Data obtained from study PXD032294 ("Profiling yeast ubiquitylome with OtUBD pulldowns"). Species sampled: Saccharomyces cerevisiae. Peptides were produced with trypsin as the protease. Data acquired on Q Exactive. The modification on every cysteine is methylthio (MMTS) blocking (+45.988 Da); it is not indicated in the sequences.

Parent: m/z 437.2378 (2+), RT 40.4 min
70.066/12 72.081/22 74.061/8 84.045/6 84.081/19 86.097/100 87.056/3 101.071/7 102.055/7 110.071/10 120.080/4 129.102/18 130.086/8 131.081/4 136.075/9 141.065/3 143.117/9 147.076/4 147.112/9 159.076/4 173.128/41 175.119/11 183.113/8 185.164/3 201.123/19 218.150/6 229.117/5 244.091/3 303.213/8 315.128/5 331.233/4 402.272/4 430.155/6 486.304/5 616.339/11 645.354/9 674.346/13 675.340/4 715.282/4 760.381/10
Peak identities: y1 147.112, y2 218.150, y3 331.233, y4 402.272, y6 645.354, y7 760.381, b2 229.117, y1-H2O 129.102, y1-NH3 130.086, a2 201.123, int DQA 315.128, int DDQA 430.155, imm Q-NH3 84.045, imm K-NH3 84.081, imm L/I 86.097, imm Q 101.071
First choice: LDDQALAK (99%)
Modifications: none; Formula: C37H64N10O14; Calculated monoisotopic mass: 872.4603 Da; Precursor error: +0.8 ppm; Share of listed intensity explained: 53%; Backbone bonds with an ion: 6 of 7; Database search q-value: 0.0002; From protein: DNA repair/transcription protein MET18/MMS19 (MET18, P40469); Position in protein: 96-103; Taxon: Saccharomyces cerevisiae; Neutral mass: 872.461 Da